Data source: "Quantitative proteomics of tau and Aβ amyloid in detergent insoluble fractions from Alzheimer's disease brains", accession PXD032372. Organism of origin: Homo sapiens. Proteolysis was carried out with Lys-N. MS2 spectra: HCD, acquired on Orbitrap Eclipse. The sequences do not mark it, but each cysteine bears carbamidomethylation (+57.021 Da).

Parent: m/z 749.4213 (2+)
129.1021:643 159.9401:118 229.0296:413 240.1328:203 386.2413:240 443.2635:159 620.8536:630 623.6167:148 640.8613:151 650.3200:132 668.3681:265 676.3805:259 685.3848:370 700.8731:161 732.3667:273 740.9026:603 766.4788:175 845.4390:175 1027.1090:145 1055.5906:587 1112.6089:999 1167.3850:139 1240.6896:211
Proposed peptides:
1. KEKGPILTQREAQ | 0.99
Explained intensity: 70%; Bond coverage: 8 of 12; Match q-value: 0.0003; Protein match: Ankyrin-2 (ANK2, Q01484); Residues: 2031-2043; Precursor neutral mass: 1496.828 Da
Peaks accounted for: 732.3667 -> y6, 845.4390 -> y7, 1055.5906 -> y9, 1112.6089 -> y10, 1240.6896 -> y11, 620.8536 -> y11++, 685.3848 -> y12++, 386.2413 -> b3, 443.2635 -> b4, 766.4788 -> b7, 640.8613 -> b11++, 676.3805 -> b12++, 240.1328 -> b2-H2O, 740.9026 -> p-NH3++